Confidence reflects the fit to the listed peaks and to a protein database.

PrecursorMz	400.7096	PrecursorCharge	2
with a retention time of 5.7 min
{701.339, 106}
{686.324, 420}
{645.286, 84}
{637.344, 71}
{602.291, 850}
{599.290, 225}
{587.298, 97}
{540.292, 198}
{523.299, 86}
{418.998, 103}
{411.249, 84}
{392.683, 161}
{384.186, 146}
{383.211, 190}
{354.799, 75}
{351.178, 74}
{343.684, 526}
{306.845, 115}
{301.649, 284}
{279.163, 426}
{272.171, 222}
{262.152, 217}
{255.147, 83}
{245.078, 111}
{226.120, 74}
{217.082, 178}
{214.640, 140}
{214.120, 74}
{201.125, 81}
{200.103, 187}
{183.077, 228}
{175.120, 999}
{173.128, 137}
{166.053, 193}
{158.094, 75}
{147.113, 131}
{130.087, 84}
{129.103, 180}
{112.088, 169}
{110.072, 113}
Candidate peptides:
1. VNM[Oxidation]GVHK	0.90
Mass error: +4.5 ppm | Intensity explained: 13% | From protein: Protein FAM91A1 (FAM91A1, Q658Y4) | Organism: Homo sapiens | Precursor neutral mass: 799.405 Da | Order not fixed by the main ion series: M3-H6
What each peak is: 147.113 y1, 587.298 y5, 701.339 y6, 351.178 y6(2+), 214.120 b2, 129.103 y1-18, 130.087 y1-17, 523.299 y5-64, 637.344 y6-64, 110.072 imm. H

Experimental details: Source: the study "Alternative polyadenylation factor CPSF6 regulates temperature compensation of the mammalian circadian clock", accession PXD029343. Taxonomy: Homo sapiens. Experimental condition: strain: U-2 OS; material: cells. The protease here was trypsin. The instrument in this experiment was Q Exactive HF; ions were fragmented by HCD.